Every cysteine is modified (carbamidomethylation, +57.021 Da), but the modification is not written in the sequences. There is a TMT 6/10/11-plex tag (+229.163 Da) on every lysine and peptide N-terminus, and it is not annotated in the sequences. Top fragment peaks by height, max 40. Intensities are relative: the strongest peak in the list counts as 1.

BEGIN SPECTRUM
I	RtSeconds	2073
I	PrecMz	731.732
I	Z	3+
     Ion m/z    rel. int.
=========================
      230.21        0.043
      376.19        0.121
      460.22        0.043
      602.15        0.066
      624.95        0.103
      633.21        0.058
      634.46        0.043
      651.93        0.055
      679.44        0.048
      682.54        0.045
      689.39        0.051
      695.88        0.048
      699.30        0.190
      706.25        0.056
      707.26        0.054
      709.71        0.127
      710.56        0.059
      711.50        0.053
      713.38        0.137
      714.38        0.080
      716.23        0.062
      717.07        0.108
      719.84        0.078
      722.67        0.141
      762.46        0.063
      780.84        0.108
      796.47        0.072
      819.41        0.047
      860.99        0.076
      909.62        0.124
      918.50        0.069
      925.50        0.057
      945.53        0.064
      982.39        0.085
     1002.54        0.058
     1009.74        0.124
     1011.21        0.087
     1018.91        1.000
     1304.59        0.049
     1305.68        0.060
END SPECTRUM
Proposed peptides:
1. NEETLEKEEQEK, confident
Elemental formula: C85[13C]12H160N19[15N]3O34 | Calculated monoisotopic mass: 2192.1781 Da | Measured neutral mass: 2192.174 Da | Order not shown by the fragments: T4-L5, Q10-E11
Peak identities:
y1 376.19
y7+++ 460.22
b3 602.15
y6++ 624.95
y3 633.21
b7++ 651.93
y7++ 689.39
b8++ 716.23
y4 762.46
b9++ 780.84
y9++ 796.47
y10++ 860.99
b11++ 909.62
y11++ 925.50
b6 945.53

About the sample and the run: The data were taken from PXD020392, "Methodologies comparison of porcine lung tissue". organism=Sus scrofa domesticus. Conditions of this sample: material: lung tissue; tmt mix: control and hydrogen sulfide inhalation lung samples; fraction: fraction 4. The digest was prepared with trypsin. Precursors were fragmented using CID; instrument: Orbitrap Fusion Lumos. Fragment masses are of low resolution, good to about 0.5 m/z.